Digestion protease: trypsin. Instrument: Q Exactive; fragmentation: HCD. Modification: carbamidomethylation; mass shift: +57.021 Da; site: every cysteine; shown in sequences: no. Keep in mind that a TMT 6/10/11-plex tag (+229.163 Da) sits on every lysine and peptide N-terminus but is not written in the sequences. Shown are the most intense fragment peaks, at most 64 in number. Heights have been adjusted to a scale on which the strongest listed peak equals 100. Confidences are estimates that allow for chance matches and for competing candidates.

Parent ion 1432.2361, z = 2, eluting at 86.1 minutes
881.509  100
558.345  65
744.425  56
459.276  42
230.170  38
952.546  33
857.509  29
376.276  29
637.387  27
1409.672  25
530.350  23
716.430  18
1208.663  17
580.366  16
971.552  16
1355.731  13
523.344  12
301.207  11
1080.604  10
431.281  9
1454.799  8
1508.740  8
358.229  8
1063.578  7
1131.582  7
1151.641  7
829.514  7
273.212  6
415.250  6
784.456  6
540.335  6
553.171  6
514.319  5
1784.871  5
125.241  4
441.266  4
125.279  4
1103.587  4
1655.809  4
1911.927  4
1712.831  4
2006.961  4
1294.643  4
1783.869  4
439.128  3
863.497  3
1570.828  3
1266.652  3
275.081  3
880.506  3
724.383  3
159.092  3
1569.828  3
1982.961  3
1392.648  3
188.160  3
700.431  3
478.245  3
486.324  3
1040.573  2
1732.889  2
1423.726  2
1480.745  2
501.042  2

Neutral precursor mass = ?
2862.458 Da, i.e. (m/z − 1.00728) × 2.

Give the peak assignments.
ion	m/z
y(1) +K	376.276
y(2) +F	523.344
y(3) +G	580.366
y(4) +G	637.387
y(5) +F	784.456
y(6) +P	881.509
y(7) +A	952.546
y(8) +Q	1080.604
y(9) +A	1151.641
y(10) +G	1208.663
y(11) +F	1355.731
y(12) +V	1454.799
y(13) +D	1569.828
y(14) +Y	1732.889
y(16) +NC	2006.961
b(1) +A	301.207
b(2) +G	358.229
b(3) +T	459.276
b(4) +V	558.345
b(5) +W	744.425
b(6) +I	857.509
b(7) +N	971.552
b(8) +C	1131.582
b(9) +Y	1294.643
b(10) +D	1409.672
b(11) +V	1508.740
b(12) +F	1655.809
b(13) +G	1712.831
b(14) +A	1783.869
b(15) +Q	1911.927
b(16) +A	1982.961
y(8)-NH3	1063.578
b(3)-H2O	441.266
b(4)-H2O	540.335
b(10)-NH3	1392.648
a(1)	273.212
a(3)	431.281
a(4)	530.350
a(5)	716.430
a(6)	829.514
a(8)	1103.587
a(9)	1266.652
a(11)	1480.745
p-NH3²⁺	1423.726
int. NC	275.081
int. CYD	439.128
int. NCYD	553.171
W immonium	159.092
tag ion	230.170
y(13)+i	1570.828
b(14)+i	1784.871

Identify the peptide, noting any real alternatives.
AGTVWINCYDVFGAQAPFGGFK - very strong, 99%

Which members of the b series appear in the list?
b1, b2, b3, b4, b5, b6, b7, b8, b9, b10, b11, b12, b13, b14, b15 and b16.

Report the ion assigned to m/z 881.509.
The signal at m/z 881.509 corresponds to y(6), namely the last 6 residues (PFGGFK), charge 1+.

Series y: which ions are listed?
y1, y2, y3, y4, y5, y6, y7, y8, y9, y10, y11, y12, y13, y14 and y16.

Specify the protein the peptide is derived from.
Aldehyde dehydrogenase, mitochondrial-like (LOC115554282, A0A8C5AY54), residues 491 to 512.